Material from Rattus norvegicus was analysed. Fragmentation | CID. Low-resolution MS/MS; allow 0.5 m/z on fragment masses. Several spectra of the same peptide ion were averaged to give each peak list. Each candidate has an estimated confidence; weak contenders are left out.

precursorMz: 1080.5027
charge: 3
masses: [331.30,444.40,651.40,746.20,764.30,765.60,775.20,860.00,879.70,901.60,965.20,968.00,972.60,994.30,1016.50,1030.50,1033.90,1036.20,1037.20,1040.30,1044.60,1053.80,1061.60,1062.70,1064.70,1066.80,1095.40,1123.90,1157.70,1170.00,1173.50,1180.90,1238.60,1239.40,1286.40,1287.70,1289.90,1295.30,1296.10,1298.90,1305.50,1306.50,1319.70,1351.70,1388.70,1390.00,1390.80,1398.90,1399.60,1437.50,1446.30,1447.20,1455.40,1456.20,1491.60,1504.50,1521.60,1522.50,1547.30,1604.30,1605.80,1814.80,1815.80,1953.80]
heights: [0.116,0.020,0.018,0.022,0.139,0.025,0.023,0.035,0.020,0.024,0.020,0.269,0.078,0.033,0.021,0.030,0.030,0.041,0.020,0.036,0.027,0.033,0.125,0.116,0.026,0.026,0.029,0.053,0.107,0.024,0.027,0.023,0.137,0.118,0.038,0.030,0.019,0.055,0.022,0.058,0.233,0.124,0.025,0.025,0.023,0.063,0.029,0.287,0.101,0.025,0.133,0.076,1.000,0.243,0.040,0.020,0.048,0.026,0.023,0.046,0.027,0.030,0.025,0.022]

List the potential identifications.
FGDFALIDDTPISEDM(+15.99)GLEGQAQEEALPSK (confident)

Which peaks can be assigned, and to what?
- y3, 331.30
- y9, 972.60
- y11, 1157.70
- y13, 1399.60
- y16++, 860.00
- y18++, 968.00
- y22++, 1180.90
- y23++, 1238.60
- y24++, 1295.30
- y25++, 1351.70
- b6, 651.40
- b7, 764.30
- b9, 994.30
- b10, 1095.40
- b12, 1305.50
- b14, 1521.60
- b18, 1953.80
- b22++, 1170.00
- b26++, 1398.90
- b27++, 1455.40
- b20-H2O++, 1061.60
- b27-H2O++, 1446.30
- b12 isotope, 1306.50
- b14 isotope, 1522.50